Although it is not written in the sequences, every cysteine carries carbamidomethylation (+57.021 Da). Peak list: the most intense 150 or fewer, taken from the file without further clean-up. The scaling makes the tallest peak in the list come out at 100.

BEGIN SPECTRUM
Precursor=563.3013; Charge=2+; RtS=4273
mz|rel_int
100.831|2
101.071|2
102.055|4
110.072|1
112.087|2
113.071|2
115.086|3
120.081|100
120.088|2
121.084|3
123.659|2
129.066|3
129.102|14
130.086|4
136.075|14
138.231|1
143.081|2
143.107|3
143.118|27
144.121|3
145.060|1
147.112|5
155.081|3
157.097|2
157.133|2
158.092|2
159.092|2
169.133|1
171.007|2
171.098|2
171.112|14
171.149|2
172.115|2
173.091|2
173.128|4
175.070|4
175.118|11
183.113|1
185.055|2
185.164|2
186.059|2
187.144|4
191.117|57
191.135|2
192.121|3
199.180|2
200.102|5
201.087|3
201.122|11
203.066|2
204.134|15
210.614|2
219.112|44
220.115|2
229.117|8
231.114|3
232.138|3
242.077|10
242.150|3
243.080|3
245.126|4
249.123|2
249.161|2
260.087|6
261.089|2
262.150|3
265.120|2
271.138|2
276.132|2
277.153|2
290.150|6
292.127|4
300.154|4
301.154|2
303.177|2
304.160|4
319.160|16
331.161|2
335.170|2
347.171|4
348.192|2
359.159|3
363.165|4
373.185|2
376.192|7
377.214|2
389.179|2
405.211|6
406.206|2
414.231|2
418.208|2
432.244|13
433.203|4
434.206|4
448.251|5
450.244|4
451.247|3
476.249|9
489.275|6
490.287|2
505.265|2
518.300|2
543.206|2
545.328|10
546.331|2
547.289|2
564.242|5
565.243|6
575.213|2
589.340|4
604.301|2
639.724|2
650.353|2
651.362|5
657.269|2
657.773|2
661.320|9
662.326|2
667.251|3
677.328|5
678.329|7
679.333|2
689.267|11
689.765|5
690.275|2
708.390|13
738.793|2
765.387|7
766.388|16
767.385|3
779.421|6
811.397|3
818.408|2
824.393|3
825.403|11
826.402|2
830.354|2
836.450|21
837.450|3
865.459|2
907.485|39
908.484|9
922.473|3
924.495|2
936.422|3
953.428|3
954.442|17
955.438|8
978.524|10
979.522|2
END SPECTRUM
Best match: FAAGAYLIDGK
P(correct): 0.99
Runners-up: -
Modified residues: none
Chemical formula: C53H80N12O15
Matched intensity: 54%
Protein: Uncharacterized protein (AXG93_421s1140, A0A176VJH7)
Protein's organism: Marchantia polymorpha
Precursor neutral mass: 1124.588 Da
Residues the ladder does not order: none
Assigned peaks: 101.07 -> int AG-CO, 115.09 -> int AA-CO, 120.08 -> F immonium, 121.08 -> F immonium+i, 129.07 -> int AG, 129.10 -> y1-H2O, 130.09 -> y1-NH3, 136.08 -> Y immonium, 143.08 -> int AA, 147.11 -> y1, 191.12 -> a2, 192.12 -> a2+i, 200.10 -> int AAG, 201.12 -> int ID-CO, 204.13 -> y2, 219.11 -> b2, 220.12 -> b2+i, 229.12 -> int ID, 249.16 -> int YL-CO, 271.14 -> int AAGA, 277.15 -> int YL, 290.15 -> b3, 292.13 -> int GAY, 319.16 -> y3, 347.17 -> b4, 348.19 -> int AYL, 363.17 -> int AGAY, 405.21 -> int GAYL, 414.23 -> y4-H2O, 418.21 -> b5, 432.24 -> y4, 505.27 -> int YLID, 545.33 -> y5, 546.33 -> y5+i, 708.39 -> y6, 779.42 -> y7, 836.45 -> y8, 837.45 -> y8+i, 907.49 -> y9, 908.48 -> y9+i, 922.47 -> b9, 978.52 -> y10, 979.52 -> y10+i

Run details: This one is from Marchantia polymorpha. Sample conditions: run type: fraction series; material: thallus with rhizoids; pooled conditions: Tak-1, Tak-2, Mpfer-1, Mpmri-1; extract: strong cation exchange fractionation; fraction: SCX fraction 6. Enzyme: trypsin. Fragmentation: HCD; instrument: Q Exactive Plus.